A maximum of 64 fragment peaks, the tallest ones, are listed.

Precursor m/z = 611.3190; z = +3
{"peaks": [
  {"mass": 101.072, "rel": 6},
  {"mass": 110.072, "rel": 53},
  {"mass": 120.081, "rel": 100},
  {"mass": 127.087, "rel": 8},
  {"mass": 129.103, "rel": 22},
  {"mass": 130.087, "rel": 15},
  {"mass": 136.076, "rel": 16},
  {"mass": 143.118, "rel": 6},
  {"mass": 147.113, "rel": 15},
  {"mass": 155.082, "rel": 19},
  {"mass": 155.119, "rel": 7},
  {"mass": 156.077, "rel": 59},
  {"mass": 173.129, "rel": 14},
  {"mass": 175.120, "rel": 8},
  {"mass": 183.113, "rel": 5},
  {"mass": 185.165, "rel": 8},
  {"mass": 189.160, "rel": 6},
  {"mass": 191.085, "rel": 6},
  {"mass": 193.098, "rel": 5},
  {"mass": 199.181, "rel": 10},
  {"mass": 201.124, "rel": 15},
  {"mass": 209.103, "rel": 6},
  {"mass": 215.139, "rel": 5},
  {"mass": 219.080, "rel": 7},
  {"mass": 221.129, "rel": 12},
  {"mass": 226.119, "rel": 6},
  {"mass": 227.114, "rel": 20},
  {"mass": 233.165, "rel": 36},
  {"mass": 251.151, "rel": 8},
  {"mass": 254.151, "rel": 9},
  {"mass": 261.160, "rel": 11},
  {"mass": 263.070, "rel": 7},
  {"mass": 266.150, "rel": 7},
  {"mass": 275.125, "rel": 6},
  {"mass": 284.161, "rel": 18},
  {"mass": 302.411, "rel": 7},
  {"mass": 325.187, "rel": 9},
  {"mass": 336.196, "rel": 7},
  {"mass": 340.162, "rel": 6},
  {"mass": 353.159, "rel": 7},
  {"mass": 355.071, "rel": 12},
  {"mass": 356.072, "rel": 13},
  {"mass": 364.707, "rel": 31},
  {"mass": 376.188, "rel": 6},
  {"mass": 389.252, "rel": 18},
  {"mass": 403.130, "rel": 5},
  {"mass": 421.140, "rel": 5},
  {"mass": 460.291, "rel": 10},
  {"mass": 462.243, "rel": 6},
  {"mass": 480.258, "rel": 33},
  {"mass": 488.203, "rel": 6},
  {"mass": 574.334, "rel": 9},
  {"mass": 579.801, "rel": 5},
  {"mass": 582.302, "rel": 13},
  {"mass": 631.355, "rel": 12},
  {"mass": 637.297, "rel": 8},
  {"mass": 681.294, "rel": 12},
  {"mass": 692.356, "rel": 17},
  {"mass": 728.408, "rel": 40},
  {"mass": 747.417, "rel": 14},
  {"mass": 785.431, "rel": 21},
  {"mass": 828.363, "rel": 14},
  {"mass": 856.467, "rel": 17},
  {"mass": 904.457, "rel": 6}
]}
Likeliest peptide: LSTFPQHHHPGIPGVAH - 0.90
Formula: C84H122N26O21 | Explained intensity: 42% | Backbone bonds with an ion: 7 of 16 | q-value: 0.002 | Termini: one end was not made by the enzyme
Peak annotations:
mz,ion
101.07,imm Q
110.07,imm H
120.08,imm F
156.08,y1
173.13,a2
183.11,b2-H2O
201.12,b2
209.10,y2-H2O
227.11,y2
254.15,PGV internal
284.16,b3-H2O
325.19,GIPG internal
480.26,y5
579.80,y11^2+
637.30,PQHHH internal
692.36,y13^2+
747.42,y8

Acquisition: Species of origin: Homo sapiens. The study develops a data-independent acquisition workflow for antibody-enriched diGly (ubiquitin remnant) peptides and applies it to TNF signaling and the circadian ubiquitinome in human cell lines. Sample conditions: strain: U2OS; material: cells; treatment: MG132 (proteasome inhibitor); dose: 10 µM; time: 4 h; medium: DMEM with 10% fetal bovine serum; extract: diGly (K-ε-GG) antibody enrichment; fraction: pool P1. Enzymatic digestion was performed using trypsin. Instrument: Q Exactive, HCD.